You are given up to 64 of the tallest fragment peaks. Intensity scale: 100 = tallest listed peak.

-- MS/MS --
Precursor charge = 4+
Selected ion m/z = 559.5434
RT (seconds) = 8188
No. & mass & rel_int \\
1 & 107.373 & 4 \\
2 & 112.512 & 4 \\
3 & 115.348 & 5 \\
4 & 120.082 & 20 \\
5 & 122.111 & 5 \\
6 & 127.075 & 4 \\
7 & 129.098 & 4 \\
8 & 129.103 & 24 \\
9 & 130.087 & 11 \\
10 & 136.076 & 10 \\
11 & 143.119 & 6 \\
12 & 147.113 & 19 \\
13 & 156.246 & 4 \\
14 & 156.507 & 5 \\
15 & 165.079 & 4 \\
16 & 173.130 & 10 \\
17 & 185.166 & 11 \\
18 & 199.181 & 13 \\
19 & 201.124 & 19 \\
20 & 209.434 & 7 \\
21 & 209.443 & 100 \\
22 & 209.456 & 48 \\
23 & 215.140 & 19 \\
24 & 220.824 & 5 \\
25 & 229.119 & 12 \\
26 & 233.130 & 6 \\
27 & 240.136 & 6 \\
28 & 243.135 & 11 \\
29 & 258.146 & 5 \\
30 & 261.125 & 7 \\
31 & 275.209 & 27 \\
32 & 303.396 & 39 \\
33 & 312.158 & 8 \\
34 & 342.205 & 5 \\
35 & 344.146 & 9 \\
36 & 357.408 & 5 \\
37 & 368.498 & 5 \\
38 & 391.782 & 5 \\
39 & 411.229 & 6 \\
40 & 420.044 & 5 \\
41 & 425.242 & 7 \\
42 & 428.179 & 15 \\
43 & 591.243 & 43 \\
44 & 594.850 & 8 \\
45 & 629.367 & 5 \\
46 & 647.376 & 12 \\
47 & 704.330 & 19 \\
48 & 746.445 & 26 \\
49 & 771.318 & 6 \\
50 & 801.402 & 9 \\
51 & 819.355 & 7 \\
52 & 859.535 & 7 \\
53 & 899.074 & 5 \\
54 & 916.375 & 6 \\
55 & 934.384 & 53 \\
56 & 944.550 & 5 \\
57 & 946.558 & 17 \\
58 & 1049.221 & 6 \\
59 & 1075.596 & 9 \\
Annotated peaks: 147.113 -> y1+ +K, 275.209 -> y2+ +K, 647.376 -> y5+ +EKD, 746.445 -> y6+ +V, 859.535 -> y7+ +I, 946.558 -> y8+ +S, 1075.596 -> y9+ +E, 594.850 -> y10++ +L, 261.125 -> b2+ +YP, 591.243 -> b5+ +NTD, 704.330 -> b6+ +I, 819.355 -> b7+ +D, 934.384 -> b8+ +D, 129.103 -> y1-H2O+, 130.087 -> y1-NH3+, 629.367 -> y5-H2O+, 916.375 -> b8-H2O+, 233.130 -> a2+, 342.205 -> int. DLL, 344.146 -> int. DID, 428.179 -> int. PNTD, 136.076 -> Y immonium
Best match: YPNTDIDDLLESIVEKDKK
Match confidence: 98%
Precursor mass error: +5.7 ppm | Share of listed intensity explained: 44% | Bond coverage: 13 of 18 | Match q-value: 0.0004 | Observed mass: 2234.144 Da | Order not shown by the fragments: Y1-P2, N3-D5, E15-D17

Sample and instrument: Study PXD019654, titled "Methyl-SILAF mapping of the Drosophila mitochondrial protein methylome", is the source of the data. Biological source: Drosophila melanogaster. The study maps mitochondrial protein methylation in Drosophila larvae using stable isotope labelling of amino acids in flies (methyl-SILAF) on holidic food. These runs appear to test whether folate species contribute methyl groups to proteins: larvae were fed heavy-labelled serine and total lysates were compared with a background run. Peptides were produced with trypsin as the protease. Precursor fragmentation: HCD.